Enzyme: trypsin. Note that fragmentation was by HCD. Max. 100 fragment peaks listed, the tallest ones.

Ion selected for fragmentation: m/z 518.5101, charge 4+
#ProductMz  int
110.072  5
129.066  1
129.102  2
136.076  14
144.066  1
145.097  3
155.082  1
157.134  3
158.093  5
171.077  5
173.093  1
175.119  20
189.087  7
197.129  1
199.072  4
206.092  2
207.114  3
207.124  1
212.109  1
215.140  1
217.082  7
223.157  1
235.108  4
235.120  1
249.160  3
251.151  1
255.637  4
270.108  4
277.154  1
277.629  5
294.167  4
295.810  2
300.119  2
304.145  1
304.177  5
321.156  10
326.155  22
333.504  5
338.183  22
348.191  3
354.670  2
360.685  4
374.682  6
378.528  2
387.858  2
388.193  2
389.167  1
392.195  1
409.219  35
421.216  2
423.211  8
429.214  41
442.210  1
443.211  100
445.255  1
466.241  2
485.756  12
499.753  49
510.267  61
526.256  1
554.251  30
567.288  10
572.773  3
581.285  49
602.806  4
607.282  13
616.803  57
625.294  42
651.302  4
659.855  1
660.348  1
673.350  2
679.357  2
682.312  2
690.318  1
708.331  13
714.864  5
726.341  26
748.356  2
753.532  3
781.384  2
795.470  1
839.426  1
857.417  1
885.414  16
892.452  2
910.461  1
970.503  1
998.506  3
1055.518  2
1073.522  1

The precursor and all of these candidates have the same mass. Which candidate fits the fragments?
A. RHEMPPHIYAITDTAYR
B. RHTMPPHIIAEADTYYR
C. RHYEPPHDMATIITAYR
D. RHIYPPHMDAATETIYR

A, namely RHEMPPHIYAITDTAYR. Ion types: b and y; matched: 30 for A, 9 for B, 7 for C and 3 for D.

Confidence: secure, 99%
What each peak is:
immonium H	110.072
immonium Y	136.076
int. TA-CO	145.097
int. TA-H2O	155.082
y(1)-NH3	158.093
int. TA	173.093
y(1)	175.119
int. TD-CO	189.087
int. IT-H2O	197.129
int. TD-H2O	199.072
int. YA-CO	207.114
int. PH-CO	207.124
b(3)++	212.109
int. IT	215.140
int. TD	217.082
int. HI-CO	223.157
int. YA	235.108
int. PH	235.120
int. IY-CO	249.160
int. HI	251.151
y(4)++	255.637
int. IY	277.154
b(4)++	277.629
b(2)	294.167
b(7)+++	295.810
y(5)-H2O++	304.145
y(2)-NH3	321.156
b(5)++	326.155
b(8)+++	333.504
y(2)	338.183
int. IYA	348.191
y(6)-H2O++	354.670
b(6)++	374.682
b(9)+++	387.858
b(9)+++ M+1	388.193
int. TDTA	389.167
y(3)-NH3	392.195
y(3)	409.219
b(3)	423.211
b(7)++	443.211
int. PPHI	445.255
b(8)++	499.753
y(4)	510.267
a(4)	526.256
b(4)	554.251
b(9)-NH3++	572.773
b(9)++	581.285
y(5)-H2O	607.282
b(10)++	616.803
y(5)	625.294
b(5)	651.302
b(11)++	673.350
int. PPHIYA	679.357
y(6)-H2O	708.331
b(12)-H2O++	714.864
y(6)	726.341
b(6)	748.356
b(13)++	781.384
y(7)	839.426
a(7)	857.417
b(7)	885.414
y(8)-H2O	892.452
y(8)	910.461
a(8)	970.503
b(8)	998.506
y(9)-H2O	1055.518
y(9)	1073.522